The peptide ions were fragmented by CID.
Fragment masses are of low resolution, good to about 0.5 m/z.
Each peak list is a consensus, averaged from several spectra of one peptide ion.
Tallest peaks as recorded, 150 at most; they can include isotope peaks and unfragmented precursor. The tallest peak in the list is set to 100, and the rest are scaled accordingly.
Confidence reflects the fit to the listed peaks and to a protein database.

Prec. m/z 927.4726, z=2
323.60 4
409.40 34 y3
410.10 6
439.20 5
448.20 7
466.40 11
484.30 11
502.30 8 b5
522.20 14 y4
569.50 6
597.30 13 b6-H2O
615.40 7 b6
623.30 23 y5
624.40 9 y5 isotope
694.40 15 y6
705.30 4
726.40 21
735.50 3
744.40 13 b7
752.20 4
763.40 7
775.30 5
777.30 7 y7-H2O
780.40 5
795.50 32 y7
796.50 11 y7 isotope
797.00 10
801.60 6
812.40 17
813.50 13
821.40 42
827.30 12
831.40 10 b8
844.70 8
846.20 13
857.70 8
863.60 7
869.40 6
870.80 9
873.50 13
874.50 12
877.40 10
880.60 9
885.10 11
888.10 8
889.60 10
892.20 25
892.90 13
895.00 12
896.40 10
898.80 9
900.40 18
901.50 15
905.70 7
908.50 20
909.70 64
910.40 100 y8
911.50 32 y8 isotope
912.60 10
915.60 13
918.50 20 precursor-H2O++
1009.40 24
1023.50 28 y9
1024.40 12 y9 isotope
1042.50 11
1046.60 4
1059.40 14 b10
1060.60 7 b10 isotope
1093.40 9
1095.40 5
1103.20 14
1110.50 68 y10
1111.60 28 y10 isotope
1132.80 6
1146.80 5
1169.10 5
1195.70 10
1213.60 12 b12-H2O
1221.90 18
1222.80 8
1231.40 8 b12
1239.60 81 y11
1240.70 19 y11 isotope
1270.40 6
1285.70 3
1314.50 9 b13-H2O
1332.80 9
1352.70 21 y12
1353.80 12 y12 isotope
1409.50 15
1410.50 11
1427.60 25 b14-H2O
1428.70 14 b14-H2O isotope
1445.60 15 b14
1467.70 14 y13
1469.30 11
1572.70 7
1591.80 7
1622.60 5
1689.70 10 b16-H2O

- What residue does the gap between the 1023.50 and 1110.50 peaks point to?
  With a residue mass of 87.03, serine (S) matches the gap of 87.00.

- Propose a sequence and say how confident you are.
  VGTEDIESLDTATIYVK, 0.99

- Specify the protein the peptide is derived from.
  Multiple RNA-binding domain-containing protein 1 (mrd1, O13620), residues 608 to 624.

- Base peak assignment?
  m/z 910.40 is due to y8, that is, the last 8 residues (DTATIYVK), charge 1+.

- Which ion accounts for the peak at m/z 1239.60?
  The ion y11 accounts for m/z 1239.60: the last 11 residues (ESLDTATIYVK), charge 1+.

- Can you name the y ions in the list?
  y3, y4, y5, y6, y7, y8, y9, y10, y11, y12 and y13.